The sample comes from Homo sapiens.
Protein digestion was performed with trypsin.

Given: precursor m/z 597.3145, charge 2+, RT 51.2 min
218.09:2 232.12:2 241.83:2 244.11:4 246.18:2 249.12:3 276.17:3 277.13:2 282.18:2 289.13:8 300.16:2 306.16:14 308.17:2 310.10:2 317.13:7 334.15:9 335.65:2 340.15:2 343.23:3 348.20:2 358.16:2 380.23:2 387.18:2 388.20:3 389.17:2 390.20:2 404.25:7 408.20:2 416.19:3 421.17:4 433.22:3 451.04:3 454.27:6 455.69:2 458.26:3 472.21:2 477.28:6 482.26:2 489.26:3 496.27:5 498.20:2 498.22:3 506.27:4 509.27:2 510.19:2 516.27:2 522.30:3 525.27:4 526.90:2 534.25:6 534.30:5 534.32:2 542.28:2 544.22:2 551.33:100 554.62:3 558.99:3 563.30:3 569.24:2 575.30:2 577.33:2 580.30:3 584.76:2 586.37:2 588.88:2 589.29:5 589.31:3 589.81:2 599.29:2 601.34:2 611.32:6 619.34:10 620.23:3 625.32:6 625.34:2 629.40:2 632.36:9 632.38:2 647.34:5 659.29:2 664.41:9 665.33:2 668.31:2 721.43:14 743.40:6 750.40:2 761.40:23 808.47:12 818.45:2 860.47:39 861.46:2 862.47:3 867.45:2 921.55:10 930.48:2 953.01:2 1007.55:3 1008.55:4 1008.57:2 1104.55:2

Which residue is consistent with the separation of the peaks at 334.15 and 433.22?
The residue matching the gap of 99.07 is valine (V), residue mass 99.07.

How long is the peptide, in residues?
A total of 10 residues.

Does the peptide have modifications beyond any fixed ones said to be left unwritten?
Nope.

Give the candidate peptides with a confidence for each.
WFVEVEGTVK (prob. 0.99)

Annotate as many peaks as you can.
y2	246.18
a2	306.16
y6-NH3^2	308.17
b2	334.15
y4	404.25
b3	433.22
y5-NH3	516.27
y6	632.36
y7-H2O	743.40
y7	761.40
y8	860.47
y9	1007.55
y9 iso1	1008.55

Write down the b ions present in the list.
b2 and b3.

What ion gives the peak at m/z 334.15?
m/z 334.15 is labelled b2, which refers to the first 2 residues (WF), charge 1+.

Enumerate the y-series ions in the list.
y2, y4, y6, y7, y8 and y9.

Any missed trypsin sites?
Missed sites: 0.